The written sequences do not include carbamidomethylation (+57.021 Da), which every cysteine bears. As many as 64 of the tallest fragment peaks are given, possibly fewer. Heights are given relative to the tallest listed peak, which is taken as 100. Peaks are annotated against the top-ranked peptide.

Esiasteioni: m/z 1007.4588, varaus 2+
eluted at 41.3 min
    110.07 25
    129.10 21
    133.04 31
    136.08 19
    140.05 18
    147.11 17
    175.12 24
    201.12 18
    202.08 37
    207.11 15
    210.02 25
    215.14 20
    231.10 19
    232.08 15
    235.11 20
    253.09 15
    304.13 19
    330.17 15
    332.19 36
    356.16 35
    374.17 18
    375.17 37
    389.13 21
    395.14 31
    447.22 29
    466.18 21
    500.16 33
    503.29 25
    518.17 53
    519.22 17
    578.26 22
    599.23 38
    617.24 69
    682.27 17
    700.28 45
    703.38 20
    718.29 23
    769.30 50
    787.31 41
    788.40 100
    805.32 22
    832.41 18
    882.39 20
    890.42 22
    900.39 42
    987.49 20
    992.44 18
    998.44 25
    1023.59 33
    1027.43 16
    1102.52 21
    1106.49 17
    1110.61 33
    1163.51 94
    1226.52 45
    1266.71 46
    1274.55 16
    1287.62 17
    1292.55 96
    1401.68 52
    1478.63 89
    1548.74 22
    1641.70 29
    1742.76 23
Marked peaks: 129.10 y1-H2O, 133.04 C(cam) immonium, 147.11 y1, 201.12 y2-NH3, 207.11 a2, 235.11 b2, 332.19 y3, 395.14 b3, 447.22 y4, 466.18 b4, 578.26 y5, 788.40 y7, 890.42 y17²⁺, 987.49 y9, 1027.43 b10, 1102.52 y10, 1226.52 b12, 1287.62 y12, 1401.68 y14, 1548.74 y15
Best match: SFCAFGGGKDAQPLMDNAK
Est. probability: 90%
Precursor error: -2.7 ppm | Explained intensity: 29% | Bond coverage: 12 of 18 | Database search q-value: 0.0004 | Source protein: Tubulin polymerization-promoting protein family member 2-like (LOC116298759, A0A6P8I5G1) | Position in protein: 12-30 | Order not fixed by the main ion series: S1-F2, G8-K9, A11-Q12, P13-L14, N17-A18

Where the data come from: The sample comes from Actinia fragacea. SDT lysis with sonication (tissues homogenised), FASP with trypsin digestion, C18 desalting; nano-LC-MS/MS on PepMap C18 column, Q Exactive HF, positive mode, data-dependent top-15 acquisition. Conditions of this sample: extract: SDT buffer protein extract, trypsin digest. Protein digestion was performed with trypsin. Instrument: Q Exactive HF; fragmentation: HCD.